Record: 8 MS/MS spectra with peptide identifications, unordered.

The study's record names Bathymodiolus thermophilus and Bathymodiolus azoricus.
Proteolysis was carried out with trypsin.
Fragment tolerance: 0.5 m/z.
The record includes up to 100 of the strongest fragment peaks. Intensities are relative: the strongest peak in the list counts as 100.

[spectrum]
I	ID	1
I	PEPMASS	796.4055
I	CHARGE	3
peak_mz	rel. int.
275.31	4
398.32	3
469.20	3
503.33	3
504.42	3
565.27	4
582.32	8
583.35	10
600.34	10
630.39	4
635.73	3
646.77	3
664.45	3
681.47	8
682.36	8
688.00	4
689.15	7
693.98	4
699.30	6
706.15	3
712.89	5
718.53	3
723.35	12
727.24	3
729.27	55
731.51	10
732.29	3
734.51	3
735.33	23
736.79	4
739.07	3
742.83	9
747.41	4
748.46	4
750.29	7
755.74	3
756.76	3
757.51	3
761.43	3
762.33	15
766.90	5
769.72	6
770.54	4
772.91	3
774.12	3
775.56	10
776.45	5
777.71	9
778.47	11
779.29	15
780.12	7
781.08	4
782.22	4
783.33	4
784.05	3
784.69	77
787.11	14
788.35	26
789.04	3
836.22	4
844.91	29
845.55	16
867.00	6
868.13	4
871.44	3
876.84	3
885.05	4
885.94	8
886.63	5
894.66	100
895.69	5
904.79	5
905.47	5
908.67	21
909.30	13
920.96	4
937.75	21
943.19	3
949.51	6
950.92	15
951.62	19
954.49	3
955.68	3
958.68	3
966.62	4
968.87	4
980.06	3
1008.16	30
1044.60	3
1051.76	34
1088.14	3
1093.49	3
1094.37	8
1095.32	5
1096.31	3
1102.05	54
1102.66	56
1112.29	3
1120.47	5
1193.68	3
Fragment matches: 275.31 (y(2)); 731.51 (y(12)(2+)); 788.35 (y(13)(2+)); 844.91 (y(14)(2+)); 894.66 (y(15)(2+)); 950.92 (y(16)(2+)); 1008.16 (y(17)(2+)); 1051.76 (y(18)(2+)); 1102.05 (y(19)(2+)); 735.33 (y(19)(3+)); 600.34 (b(6)); 699.30 (b(7)); 779.29 (y(13)-H2O(2+)); 582.32 (b(6)-H2O); 583.35 (b(6)-NH3); 908.67 (b(9)-H2O)
Candidate peptides:
1) ALTSNIVLNSDYSNFLMNDKK	99%
Molecular formula: C104H167N27O35S; Mass error: +4.5 ppm; Order not shown by the fragments: A1-L2, S10-D19

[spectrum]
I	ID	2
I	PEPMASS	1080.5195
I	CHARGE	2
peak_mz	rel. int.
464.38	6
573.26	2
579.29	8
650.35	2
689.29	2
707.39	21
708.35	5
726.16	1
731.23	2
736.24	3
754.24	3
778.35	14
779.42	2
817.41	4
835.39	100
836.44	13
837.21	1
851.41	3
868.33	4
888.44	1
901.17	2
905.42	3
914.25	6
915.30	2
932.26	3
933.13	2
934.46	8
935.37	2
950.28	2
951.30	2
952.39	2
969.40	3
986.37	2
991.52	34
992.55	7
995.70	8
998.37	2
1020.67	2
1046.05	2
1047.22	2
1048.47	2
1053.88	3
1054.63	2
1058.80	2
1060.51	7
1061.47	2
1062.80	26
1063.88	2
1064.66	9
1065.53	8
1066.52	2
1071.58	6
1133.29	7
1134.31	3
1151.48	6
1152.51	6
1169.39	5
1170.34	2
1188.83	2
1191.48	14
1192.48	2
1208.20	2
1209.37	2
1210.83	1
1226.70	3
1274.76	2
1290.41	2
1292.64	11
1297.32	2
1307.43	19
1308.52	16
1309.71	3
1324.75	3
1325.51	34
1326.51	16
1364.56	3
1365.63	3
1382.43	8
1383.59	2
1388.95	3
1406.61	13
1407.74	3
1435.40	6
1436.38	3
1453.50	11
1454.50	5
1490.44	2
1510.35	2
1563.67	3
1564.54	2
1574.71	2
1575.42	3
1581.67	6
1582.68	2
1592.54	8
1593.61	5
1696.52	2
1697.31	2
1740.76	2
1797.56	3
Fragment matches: 464.38 (y(4)); 579.29 (y(5)); 650.35 (y(6)); 707.39 (y(7)); 778.35 (y(8)); 835.39 (y(9)); 934.46 (y(10)); 991.52 (y(11)); 1191.48 (y(13)); 1292.64 (y(14)); 1406.61 (y(15)); 995.70 (y(19)(2+)); 754.24 (b(6)); 868.33 (b(7)); 969.40 (b(8)); 1169.39 (b(10)); 1226.70 (b(11)); 1325.51 (b(12)); 1382.43 (b(13)); 1453.50 (b(14)); 1581.67 (b(16)); 817.41 (y(9)-H2O); 1060.51 (y(12)-H2O); 736.24 (b(6)-H2O); 851.41 (b(7)-NH3); 1064.66 (b(9)-H2O); 1151.48 (b(10)-H2O); 1307.43 (b(12)-H2O); 1364.56 (b(13)-H2O); 1563.67 (b(16)-H2O); 1054.63 (a(9)); 1071.58 (p-H2O(2+)); 708.35 (y(7) M+1); 779.42 (y(8) M+1); 836.44 (y(9) M+1); 935.37 (y(10) M+1); 992.55 (y(11) M+1); 1170.34 (b(10) M+1); 1192.48 (y(13) M+1); 1308.52 (b(12)-H2O M+1); 1326.51 (b(12) M+1); 1383.59 (b(13) M+1); 1407.74 (y(15) M+1); 1454.50 (b(14) M+1); 1564.54 (b(16)-H2O M+1); 1582.68 (b(16) M+1)
Candidate peptides:
1) VAYSFWNTLSGVGAGADTTDK	99%
Molecular formula: C96H142N24O33; Mass error: +3.4 ppm; Order not shown by the fragments: V1-A2, Y3-W6, L9-S10, T18-K21

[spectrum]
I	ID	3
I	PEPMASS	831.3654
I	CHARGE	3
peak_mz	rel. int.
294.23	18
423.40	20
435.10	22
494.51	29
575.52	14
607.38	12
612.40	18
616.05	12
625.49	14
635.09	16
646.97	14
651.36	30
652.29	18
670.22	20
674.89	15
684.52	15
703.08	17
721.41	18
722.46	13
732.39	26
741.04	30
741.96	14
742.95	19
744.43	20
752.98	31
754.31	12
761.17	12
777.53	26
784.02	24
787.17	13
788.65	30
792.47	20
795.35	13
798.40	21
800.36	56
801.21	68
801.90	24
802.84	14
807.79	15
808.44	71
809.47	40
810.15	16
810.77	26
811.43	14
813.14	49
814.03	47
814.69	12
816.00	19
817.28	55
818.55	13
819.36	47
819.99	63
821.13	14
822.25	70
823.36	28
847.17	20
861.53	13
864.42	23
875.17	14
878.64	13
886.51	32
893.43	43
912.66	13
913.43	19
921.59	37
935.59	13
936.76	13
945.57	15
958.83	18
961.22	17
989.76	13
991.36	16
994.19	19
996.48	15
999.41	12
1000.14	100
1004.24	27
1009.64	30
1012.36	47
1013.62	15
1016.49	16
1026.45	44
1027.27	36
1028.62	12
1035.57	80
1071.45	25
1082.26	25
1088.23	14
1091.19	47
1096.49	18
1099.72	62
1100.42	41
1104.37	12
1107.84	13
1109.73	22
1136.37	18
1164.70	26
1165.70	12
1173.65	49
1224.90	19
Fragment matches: 294.23 (y(2)); 423.40 (y(3)); 607.38 (y(5)); 721.41 (y(6)); 808.44 (y(7)); 1012.36 (y(9)); 742.95 (y(13)(2+)); 800.36 (y(14)(2+)); 864.42 (y(15)(2+)); 921.59 (y(16)(2+)); 435.10 (b(4)); 651.36 (b(6)); 893.43 (b(8)); 741.04 (b(13)(2+)); 886.51 (b(16)(2+)); 1000.14 (b(18)(2+)); 1035.57 (b(19)(2+)); 1100.42 (b(20)(2+)); 1173.65 (b(21)(2+)); 1026.45 (b(19)-H2O(2+)); 1091.19 (b(20)-H2O(2+)); 1136.37 (b(10) or y(20)(2+)); 809.47 (y(7) M+1)
Candidate peptides:
1) YGLTDTNQDQDNDGFSNLAEFK	99%
Molecular formula: C106H154N28O42; Mass error: -1.3 ppm; Order not shown by the fragments: Y1-T4, D5-T6, Q10-D13, G14-F15

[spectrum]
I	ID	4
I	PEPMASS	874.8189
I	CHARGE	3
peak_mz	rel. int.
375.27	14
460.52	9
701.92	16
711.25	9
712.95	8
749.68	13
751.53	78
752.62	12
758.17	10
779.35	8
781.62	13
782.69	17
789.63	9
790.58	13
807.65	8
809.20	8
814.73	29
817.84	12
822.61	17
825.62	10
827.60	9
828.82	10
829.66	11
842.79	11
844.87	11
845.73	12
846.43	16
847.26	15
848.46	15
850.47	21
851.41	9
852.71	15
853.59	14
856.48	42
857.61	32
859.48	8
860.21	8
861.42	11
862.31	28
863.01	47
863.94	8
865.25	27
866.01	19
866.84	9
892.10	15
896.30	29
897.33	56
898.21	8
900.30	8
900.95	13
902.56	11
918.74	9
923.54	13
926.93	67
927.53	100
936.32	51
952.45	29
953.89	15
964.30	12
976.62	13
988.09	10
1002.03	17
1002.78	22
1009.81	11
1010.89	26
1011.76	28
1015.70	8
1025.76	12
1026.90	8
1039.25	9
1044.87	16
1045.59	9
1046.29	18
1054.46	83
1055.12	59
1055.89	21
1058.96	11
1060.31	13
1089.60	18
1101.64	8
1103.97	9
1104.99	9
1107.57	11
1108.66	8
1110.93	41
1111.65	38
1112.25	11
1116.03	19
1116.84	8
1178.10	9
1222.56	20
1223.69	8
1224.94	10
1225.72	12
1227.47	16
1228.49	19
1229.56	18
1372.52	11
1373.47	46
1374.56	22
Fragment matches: 751.53 (y(7)); 822.61 (y(8)); 923.54 (y(9)); 1107.57 (y(11)); 789.63 (y(16)(2+)); 375.27 (b(4)); 1045.59 (b(10)); 701.92 (b(14)(2+)); 850.47 (b(17)(2+)); 900.95 (b(18)(2+)); 936.32 (b(19)(2+)); 927.53 (b(19)-H2O(2+)); 752.62 (y(7) M+1); 1108.66 (y(11) M+1)
Candidate peptides:
1) TTATNIQADEATNAIIATAPPAIILK	90%
Molecular formula: C115H196N30O39; Mass error: +2.8 ppm; Order not shown by the fragments: T1-T4, N5-E10, A11-A14, I16-A17, P20-K26

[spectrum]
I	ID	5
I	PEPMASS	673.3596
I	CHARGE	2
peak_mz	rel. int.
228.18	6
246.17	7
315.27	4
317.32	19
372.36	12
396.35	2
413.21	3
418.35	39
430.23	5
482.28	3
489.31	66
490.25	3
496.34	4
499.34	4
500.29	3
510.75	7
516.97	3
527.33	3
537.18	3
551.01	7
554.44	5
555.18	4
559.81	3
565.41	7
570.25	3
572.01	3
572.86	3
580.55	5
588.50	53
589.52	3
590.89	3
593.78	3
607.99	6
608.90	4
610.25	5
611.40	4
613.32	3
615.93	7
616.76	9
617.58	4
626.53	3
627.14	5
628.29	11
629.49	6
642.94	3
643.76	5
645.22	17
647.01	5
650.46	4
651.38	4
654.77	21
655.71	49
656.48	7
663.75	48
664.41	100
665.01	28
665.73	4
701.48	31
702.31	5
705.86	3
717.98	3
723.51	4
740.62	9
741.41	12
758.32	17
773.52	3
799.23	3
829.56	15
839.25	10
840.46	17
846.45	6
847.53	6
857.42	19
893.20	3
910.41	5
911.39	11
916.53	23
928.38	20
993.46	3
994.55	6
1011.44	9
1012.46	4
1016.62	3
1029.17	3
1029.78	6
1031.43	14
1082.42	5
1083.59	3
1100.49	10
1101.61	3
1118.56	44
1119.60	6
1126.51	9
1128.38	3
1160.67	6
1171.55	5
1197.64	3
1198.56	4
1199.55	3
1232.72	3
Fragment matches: 246.17 (y(2)); 317.32 (y(3)); 418.35 (y(4)); 489.31 (y(5)); 588.50 (y(6)); 701.48 (y(7)); 829.56 (y(8)); 916.53 (y(9)); 1031.43 (y(10)); 1118.56 (y(11)); 1232.72 (y(12)); 616.76 (y(12)(2+)); 315.27 (b(3)); 430.23 (b(4)); 645.22 (b(6)); 758.32 (b(7)); 857.42 (b(8)); 928.38 (b(9)); 1100.49 (b(11)); 1171.55 (b(12)); 570.25 (y(6)-H2O); 413.21 (b(4)-NH3); 499.34 (b(5)-H2O); 628.29 (b(6)-NH3); 741.41 (b(7)-NH3); 839.25 (b(8)-H2O); 840.46 (b(8)-NH3); 910.41 (b(9)-H2O); 911.39 (b(9)-NH3); 1011.44 (b(10)-H2O); 664.41 (p-H2O(2+)); 490.25 (y(5) M+1); 589.52 (y(6) M+1); 629.49 (b(6)-NH3 M+1); 702.31 (y(7) M+1); 1119.60 (y(11) M+1)
Candidate peptides:
1) INSDSQIVATAAR	99%
Molecular formula: C55H96N18O21; Mass error: +3.6 ppm; Order not shown by the fragments: none

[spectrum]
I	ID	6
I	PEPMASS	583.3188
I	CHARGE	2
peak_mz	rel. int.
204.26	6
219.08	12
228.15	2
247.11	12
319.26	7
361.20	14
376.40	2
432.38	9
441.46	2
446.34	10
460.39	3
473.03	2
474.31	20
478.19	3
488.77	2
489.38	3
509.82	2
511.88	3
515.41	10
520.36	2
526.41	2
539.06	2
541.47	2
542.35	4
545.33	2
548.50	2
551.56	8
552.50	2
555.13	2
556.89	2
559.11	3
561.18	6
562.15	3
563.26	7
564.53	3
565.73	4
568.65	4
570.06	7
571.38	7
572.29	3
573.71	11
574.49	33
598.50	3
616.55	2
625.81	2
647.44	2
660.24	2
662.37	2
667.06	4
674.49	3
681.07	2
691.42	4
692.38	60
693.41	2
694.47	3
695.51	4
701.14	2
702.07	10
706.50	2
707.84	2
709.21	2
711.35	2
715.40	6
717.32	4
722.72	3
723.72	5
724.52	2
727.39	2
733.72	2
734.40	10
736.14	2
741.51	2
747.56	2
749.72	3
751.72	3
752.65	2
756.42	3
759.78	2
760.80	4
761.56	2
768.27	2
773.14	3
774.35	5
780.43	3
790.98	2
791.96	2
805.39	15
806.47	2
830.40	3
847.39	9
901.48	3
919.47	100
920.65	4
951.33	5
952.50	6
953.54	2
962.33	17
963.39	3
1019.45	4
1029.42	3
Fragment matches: 204.26 (y(2)); 319.26 (y(3)); 432.38 (y(4)); 692.38 (y(6)); 805.39 (y(7)); 919.47 (y(8)); 247.11 (b(2)); 361.20 (b(3)); 474.31 (b(4)); 734.40 (b(6)); 847.39 (b(7)); 962.33 (b(8)); 1019.45 (b(9)); 901.48 (y(8)-H2O); 717.32 (b(6)-NH3); 830.40 (b(7)-NH3); 219.08 (a(2)); 446.34 (a(4)); 574.49 (p-H2O(2+)); 693.41 (y(6) M+1); 806.47 (y(7) M+1); 920.65 (y(8) M+1); 963.39 (b(8) M+1)
Candidate peptides:
1) FVNILM[Oxidation]LDGK	99%
Molecular formula: C53H88N12O15S; Mass error: +1.5 ppm; Order not shown by the fragments: F1-V2, L5-M6

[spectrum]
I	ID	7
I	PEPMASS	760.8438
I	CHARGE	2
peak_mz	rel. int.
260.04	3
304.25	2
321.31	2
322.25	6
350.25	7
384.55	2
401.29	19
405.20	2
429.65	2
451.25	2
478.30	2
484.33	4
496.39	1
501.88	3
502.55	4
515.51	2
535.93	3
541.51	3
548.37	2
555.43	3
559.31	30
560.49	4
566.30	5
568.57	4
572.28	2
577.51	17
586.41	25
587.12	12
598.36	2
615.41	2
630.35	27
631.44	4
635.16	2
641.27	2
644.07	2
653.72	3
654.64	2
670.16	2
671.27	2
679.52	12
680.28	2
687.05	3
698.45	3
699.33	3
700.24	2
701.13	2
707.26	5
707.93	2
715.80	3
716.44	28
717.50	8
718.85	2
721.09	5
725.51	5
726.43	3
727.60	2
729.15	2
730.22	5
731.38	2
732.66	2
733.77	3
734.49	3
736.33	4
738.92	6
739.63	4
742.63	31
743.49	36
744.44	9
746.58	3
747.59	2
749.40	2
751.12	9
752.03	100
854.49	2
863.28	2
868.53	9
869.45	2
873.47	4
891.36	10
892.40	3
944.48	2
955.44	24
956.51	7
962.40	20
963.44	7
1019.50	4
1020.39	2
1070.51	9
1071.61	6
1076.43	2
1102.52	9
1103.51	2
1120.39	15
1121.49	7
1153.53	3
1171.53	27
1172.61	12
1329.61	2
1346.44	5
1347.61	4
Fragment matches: 401.29 (y(3)); 559.31 (y(5)); 630.35 (y(6)); 868.53 (y(8)); 955.44 (y(9)); 1070.51 (y(10)); 535.93 (y(10)(2+)); 1171.53 (y(11)); 586.41 (y(11)(2+)); 679.52 (y(12)(2+)); 350.25 (b(2)); 451.25 (b(3)); 566.30 (b(4)); 891.36 (b(7)); 962.40 (b(8)); 1019.50 (b(9)); 1120.39 (b(10)); 1346.44 (b(12)); 484.33 (y(4)-H2O); 1153.53 (y(11)-H2O); 577.51 (y(11)-H2O(2+)); 548.37 (b(4)-H2O); 736.33 (b(6)-H2O); 873.47 (b(7)-H2O); 1102.52 (b(10)-H2O); 322.25 (a(2)); 752.03 (p-H2O(2+)); 560.49 (y(5) M+1); 631.44 (y(6) M+1); 869.45 (y(8) M+1); 892.40 (b(7) M+1); 956.51 (y(9) M+1); 963.44 (b(8) M+1); 1020.39 (b(9) M+1); 1071.61 (y(10) M+1); 1103.51 (b(10)-H2O M+1); 1121.49 (b(10) M+1); 1172.61 (y(11) M+1); 1347.61 (b(12) M+1)
Candidate peptides:
1) YWTDSTHAGTPER	99%
Molecular formula: C66H93N19O23; Mass error: +2.5 ppm; Order not shown by the fragments: T6-H7, P11-E12

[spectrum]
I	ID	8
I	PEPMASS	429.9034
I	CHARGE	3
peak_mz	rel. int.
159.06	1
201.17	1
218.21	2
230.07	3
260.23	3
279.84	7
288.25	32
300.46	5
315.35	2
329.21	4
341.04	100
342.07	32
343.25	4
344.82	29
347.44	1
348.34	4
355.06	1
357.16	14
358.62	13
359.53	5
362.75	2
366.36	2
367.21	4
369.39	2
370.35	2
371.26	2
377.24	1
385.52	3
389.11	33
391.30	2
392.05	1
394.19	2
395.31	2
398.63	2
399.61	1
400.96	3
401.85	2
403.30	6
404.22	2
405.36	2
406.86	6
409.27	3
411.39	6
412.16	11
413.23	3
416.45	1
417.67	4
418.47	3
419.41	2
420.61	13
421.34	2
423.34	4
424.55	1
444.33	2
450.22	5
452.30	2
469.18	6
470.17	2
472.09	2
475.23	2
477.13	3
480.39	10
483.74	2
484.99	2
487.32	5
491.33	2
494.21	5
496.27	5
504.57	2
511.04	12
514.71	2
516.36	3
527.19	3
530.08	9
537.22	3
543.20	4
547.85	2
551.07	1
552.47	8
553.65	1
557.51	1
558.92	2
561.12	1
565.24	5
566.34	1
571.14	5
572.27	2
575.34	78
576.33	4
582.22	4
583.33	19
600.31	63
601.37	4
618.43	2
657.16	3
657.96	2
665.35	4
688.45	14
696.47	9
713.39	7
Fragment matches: 260.23 (y(2)); 389.11 (y(3)); 575.34 (y(4)); 288.25 (y(4)(2+)); 688.45 (y(5)); 344.82 (y(5)(2+)); 480.39 (y(8)(2+)); 530.08 (y(9)(2+)); 230.07 (b(2)); 329.21 (b(3)); 487.32 (b(5)); 600.31 (b(6)); 713.39 (b(7)); 357.16 (b(7)(2+)); 412.16 (b(4)-H2O); 583.33 (b(6)-NH3); 576.33 (y(4) M+1); 601.37 (b(6) M+1)
Candidate peptides:
1) DNVTGLIWEIK	99%
Molecular formula: C59H94N14O18; Mass error: +1.0 ppm; Order not shown by the fragments: D1-N2, T4-G5, I10-K11